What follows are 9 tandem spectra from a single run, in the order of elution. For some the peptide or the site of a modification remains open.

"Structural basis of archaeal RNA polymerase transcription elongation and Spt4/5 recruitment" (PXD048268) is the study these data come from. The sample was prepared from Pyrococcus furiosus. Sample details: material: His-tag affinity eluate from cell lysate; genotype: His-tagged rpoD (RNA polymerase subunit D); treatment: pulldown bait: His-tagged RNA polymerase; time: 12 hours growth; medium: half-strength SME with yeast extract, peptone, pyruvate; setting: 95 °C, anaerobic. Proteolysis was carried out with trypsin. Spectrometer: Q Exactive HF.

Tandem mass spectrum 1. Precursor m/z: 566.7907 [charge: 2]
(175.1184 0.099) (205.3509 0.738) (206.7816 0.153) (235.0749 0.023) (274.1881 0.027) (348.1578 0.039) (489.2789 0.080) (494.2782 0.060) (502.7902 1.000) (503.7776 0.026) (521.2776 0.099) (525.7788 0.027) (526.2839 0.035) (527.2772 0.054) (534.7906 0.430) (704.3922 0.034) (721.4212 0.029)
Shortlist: {"M[Oxidation]SIM[Oxidation]AHRVR": 0.90}
Fragment annotation:
(175.1184 0.099)(y1+) (205.3509 0.738)(n/a) (206.7816 0.153)(n/a) (235.0749 0.023)(b2+) (274.1881 0.027)(y2+) (348.1578 0.039)(b3+) (489.2789 0.080)(n/a) (494.2782 0.060)(n/a) (502.7902 1.000)(n/a) (503.7776 0.026)(n/a) (521.2776 0.099)(n/a) (525.7788 0.027)(n/a) (526.2839 0.035)(n/a) (527.2772 0.054)(n/a) (534.7906 0.430)(prec-CH4SO++) (704.3922 0.034)(n/a) (721.4212 0.029)(y6-CH4SO+)

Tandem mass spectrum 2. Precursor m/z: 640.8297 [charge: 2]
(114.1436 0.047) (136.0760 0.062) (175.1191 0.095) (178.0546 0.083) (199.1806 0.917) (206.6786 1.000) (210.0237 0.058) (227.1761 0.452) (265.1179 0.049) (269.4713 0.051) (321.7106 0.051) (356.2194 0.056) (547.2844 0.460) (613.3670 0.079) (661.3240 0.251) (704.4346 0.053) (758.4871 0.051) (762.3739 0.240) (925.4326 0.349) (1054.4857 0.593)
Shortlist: {"LIEYTNPSTSR": 0.99}
Fragment annotation:
(114.1436 0.047)(n/a) (136.0760 0.062)(imm(Y)) (175.1191 0.095)(y1+) (178.0546 0.083)(n/a) (199.1806 0.917)(a2+) (206.6786 1.000)(n/a) (210.0237 0.058)(n/a) (227.1761 0.452)(b2+) (265.1179 0.049)(internal YT) (269.4713 0.051)(n/a) (321.7106 0.051)(n/a) (356.2194 0.056)(b3+) (547.2844 0.460)(y5+) (613.3670 0.079)(n/a) (661.3240 0.251)(y6+) (704.4346 0.053)(n/a) (758.4871 0.051)(n/a) (762.3739 0.240)(y7+) (925.4326 0.349)(y8+) (1054.4857 0.593)(y9+)

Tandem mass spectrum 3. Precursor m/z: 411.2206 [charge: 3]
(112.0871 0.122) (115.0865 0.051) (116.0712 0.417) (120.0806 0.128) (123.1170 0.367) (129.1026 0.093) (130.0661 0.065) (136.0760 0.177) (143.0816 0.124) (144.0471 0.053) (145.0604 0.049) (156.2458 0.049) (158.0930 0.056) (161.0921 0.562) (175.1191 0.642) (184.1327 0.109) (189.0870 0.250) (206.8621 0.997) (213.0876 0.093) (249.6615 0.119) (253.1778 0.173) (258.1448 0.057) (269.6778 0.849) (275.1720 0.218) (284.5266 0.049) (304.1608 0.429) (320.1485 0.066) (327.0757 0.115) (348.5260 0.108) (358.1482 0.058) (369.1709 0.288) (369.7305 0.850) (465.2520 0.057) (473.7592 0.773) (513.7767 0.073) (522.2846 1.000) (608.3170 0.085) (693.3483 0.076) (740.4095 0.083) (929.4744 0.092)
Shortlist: {"TSPPRFLEER": 0.99}
Fragment annotation:
(112.0871 0.122)(imm(R-NH3)) (115.0865 0.051)(n/a) (116.0712 0.417)(n/a) (120.0806 0.128)(imm(F)) (123.1170 0.367)(n/a) (129.1026 0.093)(n/a) (130.0661 0.065)(n/a) (136.0760 0.177)(n/a) (143.0816 0.124)(n/a) (144.0471 0.053)(n/a) (145.0604 0.049)(n/a) (156.2458 0.049)(n/a) (158.0930 0.056)(y1-NH3+) (161.0921 0.562)(a2+) (175.1191 0.642)(y1+) (184.1327 0.109)(n/a) (189.0870 0.250)(b2+) (206.8621 0.997)(n/a) (213.0876 0.093)(n/a) (249.6615 0.119)(n/a) (253.1778 0.173)(n/a) (258.1448 0.057)(a3+) (269.6778 0.849)(n/a) (275.1720 0.218)(n/a) (284.5266 0.049)(n/a) (304.1608 0.429)(y2+) (320.1485 0.066)(n/a) (327.0757 0.115)(n/a) (348.5260 0.108)(y8+++) (358.1482 0.058)(n/a) (369.1709 0.288)(n/a) (369.7305 0.850)(n/a) (465.2520 0.057)(n/a) (473.7592 0.773)(y7++) (513.7767 0.073)(y8-NH3++) (522.2846 1.000)(y8++) (608.3170 0.085)(n/a) (693.3483 0.076)(n/a) (740.4095 0.083)(internal PPRFLE) (929.4744 0.092)(n/a)

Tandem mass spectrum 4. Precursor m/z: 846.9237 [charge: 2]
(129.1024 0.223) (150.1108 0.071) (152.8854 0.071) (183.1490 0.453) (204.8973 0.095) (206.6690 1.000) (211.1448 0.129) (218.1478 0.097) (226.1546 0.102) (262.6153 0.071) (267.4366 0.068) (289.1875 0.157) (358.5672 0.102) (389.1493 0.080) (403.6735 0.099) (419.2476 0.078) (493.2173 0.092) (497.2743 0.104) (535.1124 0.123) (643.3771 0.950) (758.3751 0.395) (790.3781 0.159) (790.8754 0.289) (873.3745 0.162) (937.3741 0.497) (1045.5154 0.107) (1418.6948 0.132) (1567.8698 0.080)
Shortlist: {"IPPTMFTM[Oxidation]DPKEAAK": 0.50, "IPPTM[Oxidation]FTMDPKEAAK": 0.40}
The doubt is over which residue is modified.
Fragment annotation, taking the likeliest candidate:
(129.1024 0.223)(y1-H2O+) (150.1108 0.071)(n/a) (152.8854 0.071)(n/a) (183.1490 0.453)(a2+) (204.8973 0.095)(n/a) (206.6690 1.000)(n/a) (211.1448 0.129)(b2+) (218.1478 0.097)(y2+) (226.1546 0.102)(n/a) (262.6153 0.071)(n/a) (267.4366 0.068)(n/a) (289.1875 0.157)(y3+) (358.5672 0.102)(n/a) (389.1493 0.080)(n/a) (403.6735 0.099)(n/a) (419.2476 0.078)(n/a) (493.2173 0.092)(n/a) (497.2743 0.104)(internal PKEAA) (535.1124 0.123)(n/a) (643.3771 0.950)(y6+) (758.3751 0.395)(y14-CH4SO++) (790.3781 0.159)(y14++) (790.8754 0.289)(y14++ M+1) (873.3745 0.162)(n/a) (937.3741 0.497)(n/a) (1045.5154 0.107)(n/a) (1418.6948 0.132)(y13-CH4SO+) (1567.8698 0.080)(n/a)

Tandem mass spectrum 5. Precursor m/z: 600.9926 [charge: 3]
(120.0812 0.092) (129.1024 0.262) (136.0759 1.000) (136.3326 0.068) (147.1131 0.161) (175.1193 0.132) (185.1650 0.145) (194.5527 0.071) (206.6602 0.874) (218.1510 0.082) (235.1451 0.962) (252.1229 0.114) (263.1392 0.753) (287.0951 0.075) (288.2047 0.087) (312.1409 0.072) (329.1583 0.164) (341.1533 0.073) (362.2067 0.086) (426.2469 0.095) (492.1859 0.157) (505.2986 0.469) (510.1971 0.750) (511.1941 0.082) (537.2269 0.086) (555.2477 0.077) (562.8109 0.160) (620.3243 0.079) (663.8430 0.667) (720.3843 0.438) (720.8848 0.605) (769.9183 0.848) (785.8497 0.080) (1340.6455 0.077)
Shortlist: {"VYVISDDNIISRPGPR": 0.99}
Fragment annotation:
(120.0812 0.092)(n/a) (129.1024 0.262)(n/a) (136.0759 1.000)(imm(Y)) (136.3326 0.068)(n/a) (147.1131 0.161)(n/a) (175.1193 0.132)(y1+) (185.1650 0.145)(n/a) (194.5527 0.071)(n/a) (206.6602 0.874)(n/a) (218.1510 0.082)(n/a) (235.1451 0.962)(a2+) (252.1229 0.114)(n/a) (263.1392 0.753)(b2+) (287.0951 0.075)(n/a) (288.2047 0.087)(n/a) (312.1409 0.072)(n/a) (329.1583 0.164)(n/a) (341.1533 0.073)(n/a) (362.2067 0.086)(b3+) (426.2469 0.095)(y4+) (492.1859 0.157)(n/a) (505.2986 0.469)(y9++) (510.1971 0.750)(n/a) (511.1941 0.082)(n/a) (537.2269 0.086)(n/a) (555.2477 0.077)(n/a) (562.8109 0.160)(y10++) (620.3243 0.079)(y11++) (663.8430 0.667)(y12++) (720.3843 0.438)(y13++) (720.8848 0.605)(y13++ M+1) (769.9183 0.848)(y14++) (785.8497 0.080)(n/a) (1340.6455 0.077)(n/a)

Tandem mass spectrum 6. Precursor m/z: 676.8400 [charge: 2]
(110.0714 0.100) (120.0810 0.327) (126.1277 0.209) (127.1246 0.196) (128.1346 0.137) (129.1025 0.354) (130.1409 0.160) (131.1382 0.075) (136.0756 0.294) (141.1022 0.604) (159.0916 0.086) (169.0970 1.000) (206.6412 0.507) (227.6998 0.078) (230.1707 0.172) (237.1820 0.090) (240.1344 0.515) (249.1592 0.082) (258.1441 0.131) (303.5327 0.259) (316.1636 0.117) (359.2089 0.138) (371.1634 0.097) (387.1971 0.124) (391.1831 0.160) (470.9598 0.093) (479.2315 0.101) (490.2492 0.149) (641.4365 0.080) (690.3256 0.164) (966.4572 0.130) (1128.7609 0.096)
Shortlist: {"APAFYIAEVDEK": 0.99}
Fragment annotation:
(110.0714 0.100)(n/a) (120.0810 0.327)(imm(F)) (126.1277 0.209)(n/a) (127.1246 0.196)(n/a) (128.1346 0.137)(n/a) (129.1025 0.354)(y1-H2O+) (130.1409 0.160)(n/a) (131.1382 0.075)(n/a) (136.0756 0.294)(imm(Y)) (141.1022 0.604)(a2+) (159.0916 0.086)(n/a) (169.0970 1.000)(b2+) (206.6412 0.507)(n/a) (227.6998 0.078)(n/a) (230.1707 0.172)(n/a) (237.1820 0.090)(n/a) (240.1344 0.515)(b3+) (249.1592 0.082)(n/a) (258.1441 0.131)(y2-H2O+) (303.5327 0.259)(n/a) (316.1636 0.117)(internal PAF) (359.2089 0.138)(a4+) (371.1634 0.097)(n/a) (387.1971 0.124)(b4+) (391.1831 0.160)(y3+) (470.9598 0.093)(n/a) (479.2315 0.101)(internal PAFY) (490.2492 0.149)(y4+) (641.4365 0.080)(n/a) (690.3256 0.164)(y6+) (966.4572 0.130)(n/a) (1128.7609 0.096)(n/a)

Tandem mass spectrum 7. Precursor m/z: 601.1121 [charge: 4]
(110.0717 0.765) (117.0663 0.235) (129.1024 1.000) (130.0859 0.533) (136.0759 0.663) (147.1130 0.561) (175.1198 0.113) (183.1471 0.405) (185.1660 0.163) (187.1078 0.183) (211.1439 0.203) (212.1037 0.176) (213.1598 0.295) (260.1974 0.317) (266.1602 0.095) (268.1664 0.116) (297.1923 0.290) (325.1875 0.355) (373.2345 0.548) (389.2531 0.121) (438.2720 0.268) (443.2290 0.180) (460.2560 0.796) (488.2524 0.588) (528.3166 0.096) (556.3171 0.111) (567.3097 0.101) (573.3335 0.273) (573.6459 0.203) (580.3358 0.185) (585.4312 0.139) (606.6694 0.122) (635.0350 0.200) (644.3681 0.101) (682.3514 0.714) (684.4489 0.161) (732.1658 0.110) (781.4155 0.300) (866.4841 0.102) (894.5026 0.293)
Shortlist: {"AERPLDVIHKSLDKDVLVILK": 0.90}
Fragment annotation:
(110.0717 0.765)(imm(H)) (117.0663 0.235)(n/a) (129.1024 1.000)(y1-H2O+) (130.0859 0.533)(y1-NH3+) (136.0759 0.663)(n/a) (147.1130 0.561)(y1+) (175.1198 0.113)(n/a) (183.1471 0.405)(n/a) (185.1660 0.163)(n/a) (187.1078 0.183)(n/a) (211.1439 0.203)(n/a) (212.1037 0.176)(n/a) (213.1598 0.295)(n/a) (260.1974 0.317)(y2+) (266.1602 0.095)(n/a) (268.1664 0.116)(n/a) (297.1923 0.290)(n/a) (325.1875 0.355)(n/a) (373.2345 0.548)(n/a) (389.2531 0.121)(n/a) (438.2720 0.268)(n/a) (443.2290 0.180)(n/a) (460.2560 0.796)(n/a) (488.2524 0.588)(n/a) (528.3166 0.096)(n/a) (556.3171 0.111)(n/a) (567.3097 0.101)(n/a) (573.3335 0.273)(n/a) (573.6459 0.203)(n/a) (580.3358 0.185)(b10++) (585.4312 0.139)(y5+) (606.6694 0.122)(n/a) (635.0350 0.200)(n/a) (644.3681 0.101)(n/a) (682.3514 0.714)(b6+) (684.4489 0.161)(n/a) (732.1658 0.110)(n/a) (781.4155 0.300)(b7+) (866.4841 0.102)(n/a) (894.5026 0.293)(b8+)

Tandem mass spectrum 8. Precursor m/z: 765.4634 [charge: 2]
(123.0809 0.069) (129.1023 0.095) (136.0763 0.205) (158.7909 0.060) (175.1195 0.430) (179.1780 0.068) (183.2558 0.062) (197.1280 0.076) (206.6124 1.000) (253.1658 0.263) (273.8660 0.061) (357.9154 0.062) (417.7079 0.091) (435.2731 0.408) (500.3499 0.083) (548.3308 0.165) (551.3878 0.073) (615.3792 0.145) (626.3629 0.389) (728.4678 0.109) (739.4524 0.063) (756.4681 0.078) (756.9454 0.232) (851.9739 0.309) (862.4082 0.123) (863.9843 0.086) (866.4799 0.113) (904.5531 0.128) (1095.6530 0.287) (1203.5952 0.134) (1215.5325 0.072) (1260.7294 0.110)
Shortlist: {"LRLAGDLLKDLFR": 0.90}
Fragment annotation:
(123.0809 0.069)(n/a) (129.1023 0.095)(n/a) (136.0763 0.205)(n/a) (158.7909 0.060)(n/a) (175.1195 0.430)(y1+) (179.1780 0.068)(n/a) (183.2558 0.062)(n/a) (197.1280 0.076)(n/a) (206.6124 1.000)(n/a) (253.1658 0.263)(b2-NH3+) (273.8660 0.061)(n/a) (357.9154 0.062)(n/a) (417.7079 0.091)(n/a) (435.2731 0.408)(y3+) (500.3499 0.083)(n/a) (548.3308 0.165)(b10++) (551.3878 0.073)(n/a) (615.3792 0.145)(n/a) (626.3629 0.389)(b6+) (728.4678 0.109)(n/a) (739.4524 0.063)(b7+) (756.4681 0.078)(n/a) (756.9454 0.232)(prec-NH3++) (851.9739 0.309)(n/a) (862.4082 0.123)(n/a) (863.9843 0.086)(n/a) (866.4799 0.113)(n/a) (904.5531 0.128)(y7+) (1095.6530 0.287)(b10+) (1203.5952 0.134)(n/a) (1215.5325 0.072)(n/a) (1260.7294 0.110)(y11+)

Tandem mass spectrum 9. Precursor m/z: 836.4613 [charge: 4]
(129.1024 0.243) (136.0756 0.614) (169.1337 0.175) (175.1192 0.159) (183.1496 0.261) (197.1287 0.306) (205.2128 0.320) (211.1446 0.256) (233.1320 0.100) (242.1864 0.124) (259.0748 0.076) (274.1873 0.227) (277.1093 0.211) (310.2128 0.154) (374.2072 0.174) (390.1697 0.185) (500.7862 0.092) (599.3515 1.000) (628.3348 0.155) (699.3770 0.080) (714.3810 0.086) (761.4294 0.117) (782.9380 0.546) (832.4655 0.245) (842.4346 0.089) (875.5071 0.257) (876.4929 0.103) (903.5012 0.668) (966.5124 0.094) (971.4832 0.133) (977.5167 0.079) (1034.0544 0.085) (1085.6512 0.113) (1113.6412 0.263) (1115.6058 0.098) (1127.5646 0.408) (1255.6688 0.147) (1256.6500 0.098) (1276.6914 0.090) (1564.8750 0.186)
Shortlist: {"IRNLTYAAPLYLEM[Oxidation]IPVIKGVEQDPVEVR": 0.99}
Fragment annotation:
(129.1024 0.243)(n/a) (136.0756 0.614)(imm(Y)) (169.1337 0.175)(internal PV-CO) (175.1192 0.159)(y1+) (183.1496 0.261)(internal PL-CO) (197.1287 0.306)(internal PV) (205.2128 0.320)(n/a) (211.1446 0.256)(internal PL) (233.1320 0.100)(n/a) (242.1864 0.124)(internal IK) (259.0748 0.076)(n/a) (274.1873 0.227)(y2+) (277.1093 0.211)(n/a) (310.2128 0.154)(internal IPV) (374.2072 0.174)(internal PLY) (390.1697 0.185)(internal LEM[Oxidation]) (500.7862 0.092)(b9++) (599.3515 1.000)(y5+) (628.3348 0.155)(y11++) (699.3770 0.080)(n/a) (714.3810 0.086)(y6+) (761.4294 0.117)(b6+) (782.9380 0.546)(y14++) (832.4655 0.245)(b7+) (842.4346 0.089)(y7+) (875.5071 0.257)(a8+) (876.4929 0.103)(n/a) (903.5012 0.668)(b8+) (966.5124 0.094)(n/a) (971.4832 0.133)(y8+) (977.5167 0.079)(y17++) (1034.0544 0.085)(y18++) (1085.6512 0.113)(a10+) (1113.6412 0.263)(b10+) (1115.6058 0.098)(y19++) (1127.5646 0.408)(y10+) (1255.6688 0.147)(y11+) (1256.6500 0.098)(n/a) (1276.6914 0.090)(b11+) (1564.8750 0.186)(y14+)